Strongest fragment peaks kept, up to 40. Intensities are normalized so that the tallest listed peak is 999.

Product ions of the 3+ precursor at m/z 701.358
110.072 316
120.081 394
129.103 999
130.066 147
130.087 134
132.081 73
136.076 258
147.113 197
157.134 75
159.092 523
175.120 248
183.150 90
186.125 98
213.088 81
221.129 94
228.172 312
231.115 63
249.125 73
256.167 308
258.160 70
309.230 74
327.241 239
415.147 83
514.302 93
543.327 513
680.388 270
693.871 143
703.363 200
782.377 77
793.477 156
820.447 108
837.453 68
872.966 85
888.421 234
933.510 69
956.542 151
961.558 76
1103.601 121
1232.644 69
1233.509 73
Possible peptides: {"VKVPDSDEEFYLHPATVR": "confident, 99%"}
Modifications: none
Intensity explained: 48%
Backbone bonds with an ion: 10 of 17
Ion assignments:
110.072 316 H immonium
120.081 394 F immonium
129.103 999 none
130.066 147 none
130.087 134 none
132.081 73 none
136.076 258 Y immonium
147.113 197 none
157.134 75 none
159.092 523 none
175.120 248 y1
183.150 90 none
186.125 98 none
213.088 81 internal PD
221.129 94 none
228.172 312 b2
231.115 63 none
249.125 73 none
256.167 308 none
258.160 70 none
309.230 74 b3-18
327.241 239 b3
415.147 83 internal PDSD
514.302 93 none
543.327 513 y5
680.388 270 y6
693.871 143 none
703.363 200 none
782.377 77 y13(2+)
793.477 156 y7
820.447 108 none
837.453 68 none
872.966 85 none
888.421 234 y15(2+)
933.510 69 none
956.542 151 y8
961.558 76 none
1103.601 121 y9
1232.644 69 y10
1233.509 73 none

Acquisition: Proteins were cut into peptides with trypsin. Fragmentation | HCD.